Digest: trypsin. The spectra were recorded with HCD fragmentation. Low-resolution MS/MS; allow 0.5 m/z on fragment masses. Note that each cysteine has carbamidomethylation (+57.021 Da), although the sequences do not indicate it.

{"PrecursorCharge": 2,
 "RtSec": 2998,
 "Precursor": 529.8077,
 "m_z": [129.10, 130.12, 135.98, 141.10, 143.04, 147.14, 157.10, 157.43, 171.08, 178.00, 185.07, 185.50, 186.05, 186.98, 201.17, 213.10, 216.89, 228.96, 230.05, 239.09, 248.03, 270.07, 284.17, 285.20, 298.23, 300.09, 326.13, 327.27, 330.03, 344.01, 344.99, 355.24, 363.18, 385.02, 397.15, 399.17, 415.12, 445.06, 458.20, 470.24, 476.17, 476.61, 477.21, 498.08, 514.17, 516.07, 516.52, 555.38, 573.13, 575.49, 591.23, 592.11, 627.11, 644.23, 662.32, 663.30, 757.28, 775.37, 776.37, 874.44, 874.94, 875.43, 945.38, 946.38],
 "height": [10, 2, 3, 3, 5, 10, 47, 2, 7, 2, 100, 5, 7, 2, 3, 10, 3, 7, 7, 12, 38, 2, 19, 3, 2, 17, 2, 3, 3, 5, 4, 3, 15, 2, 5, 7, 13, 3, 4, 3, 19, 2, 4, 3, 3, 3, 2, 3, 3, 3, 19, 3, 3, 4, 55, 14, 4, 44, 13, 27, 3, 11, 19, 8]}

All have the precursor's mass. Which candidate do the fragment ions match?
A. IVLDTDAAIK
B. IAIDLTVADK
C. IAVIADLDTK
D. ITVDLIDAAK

C, which is IAVIADLDTK. Count of matched b and y ions: 4 for A, 6 for B, 12 for C and 2 for D.

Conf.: 0.99
Fragment annotation: {"b2": 185.07, "y6": 662.32, "a2": 157.10, "y7": 775.37, "y2": 248.03, "y8": 874.44, "y5": 591.23, "y4": 476.17, "b3": 284.17, "y9": 945.38, "y3": 363.18, "y6 13C": 663.30, "y7 13C": 776.37, "y1": 147.14, "y1-H2O": 129.10, "y9 13C": 946.38, "b4": 397.15, "y6-H2O": 644.23, "y4-H2O": 458.20, "y7-H2O": 757.28, "y5 13C": 592.11}